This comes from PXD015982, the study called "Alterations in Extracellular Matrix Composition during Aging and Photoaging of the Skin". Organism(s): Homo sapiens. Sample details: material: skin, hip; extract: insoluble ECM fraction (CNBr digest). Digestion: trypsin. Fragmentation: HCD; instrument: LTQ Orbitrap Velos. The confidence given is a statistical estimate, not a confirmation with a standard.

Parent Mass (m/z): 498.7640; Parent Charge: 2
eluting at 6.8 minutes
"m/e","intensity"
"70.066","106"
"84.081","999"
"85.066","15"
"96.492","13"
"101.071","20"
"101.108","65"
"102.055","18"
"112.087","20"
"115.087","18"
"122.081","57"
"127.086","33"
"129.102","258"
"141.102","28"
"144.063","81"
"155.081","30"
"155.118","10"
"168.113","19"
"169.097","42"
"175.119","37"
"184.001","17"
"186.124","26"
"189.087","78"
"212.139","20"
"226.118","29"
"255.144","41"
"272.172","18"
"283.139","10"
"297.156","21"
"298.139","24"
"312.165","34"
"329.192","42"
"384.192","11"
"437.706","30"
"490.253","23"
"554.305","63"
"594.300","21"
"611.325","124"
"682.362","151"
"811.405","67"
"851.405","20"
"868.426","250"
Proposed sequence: KGEAGPQGPR (confident)
PTMs: none
Intensity explained: 77%
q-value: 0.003
Protein: Collagen alpha-1(I) chain (COL1A1, P02452)
Residues the ladder does not order: P6-Q7
Interpreted peaks: 70.066 (imm P) | 84.081 (imm K-NH3) | 101.071 (imm Q) | 101.108 (a(1)) | 102.055 (imm E) | 112.087 (imm R-NH3) | 168.113 (b(2)-H2O) | 169.097 (b(2)-NH3) | 175.119 (y(1)) | 186.124 (b(2)) | 226.118 (internal-AGP) | 255.144 (y(2)-NH3) | 272.172 (y(2)) | 283.139 (internal-GPQ) | 297.156 (b(3)-H2O) | 298.139 (b(3)-NH3) | 312.165 (y(3)-NH3) | 329.192 (y(3)) | 490.253 (prec-NH3^2) | 554.305 (y(5)) | 594.300 (y(6)-NH3) | 611.325 (y(6)) | 682.362 (y(7)) | 811.405 (y(8)) | 851.405 (y(9)-NH3) | 868.426 (y(9))